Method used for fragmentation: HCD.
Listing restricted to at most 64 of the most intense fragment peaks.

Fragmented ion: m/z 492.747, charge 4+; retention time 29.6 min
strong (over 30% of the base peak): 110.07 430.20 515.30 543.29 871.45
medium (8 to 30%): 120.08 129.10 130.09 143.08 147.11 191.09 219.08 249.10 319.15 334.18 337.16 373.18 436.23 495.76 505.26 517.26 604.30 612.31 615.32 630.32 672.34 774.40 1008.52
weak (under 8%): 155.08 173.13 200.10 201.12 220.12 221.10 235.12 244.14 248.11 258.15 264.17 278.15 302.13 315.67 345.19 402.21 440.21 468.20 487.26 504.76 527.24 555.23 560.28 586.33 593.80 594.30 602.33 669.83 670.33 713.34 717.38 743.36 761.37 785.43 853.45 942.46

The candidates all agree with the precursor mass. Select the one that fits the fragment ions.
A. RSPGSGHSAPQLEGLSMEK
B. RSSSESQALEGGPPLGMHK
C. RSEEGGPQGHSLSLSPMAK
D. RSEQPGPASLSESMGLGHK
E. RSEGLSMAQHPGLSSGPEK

Selected: E, RSEGLSMAQHPGLSSGPEK.

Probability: 0.99
Ions assigned: immonium H (110.07); y1-H2O (129.10); y1-NH3 (130.09); y1 (147.11); int PG (155.08); int LS-CO (173.13); int SM-CO (191.09); int AQ (200.10); int LS (201.12); int SM (219.08); int HP (235.12); b2 (244.14); y2-H2O (258.15); b6++ (315.67); int AQH (337.16); a3 (345.19); b3 (373.18); a4 (402.21); b4 (430.20); y9++ (436.23); int MAQH (468.20); y10-H2O++ (495.76); y10++ (504.76); y10++ isotope (505.26); a5 (515.30); y5 (517.26); b5 (543.29); y11-NH3++ (560.28); a6 (602.33); y6 (604.30); b6-H2O (612.31); b6 (630.32); y13++ (669.83); y13++ isotope (670.33); y14++ (713.34); y7 (717.38); b7-H2O (743.36); b7 (761.37); y8 (774.40); y9-H2O (853.45); y9 (871.45); b9-H2O (942.46); y10 (1008.52)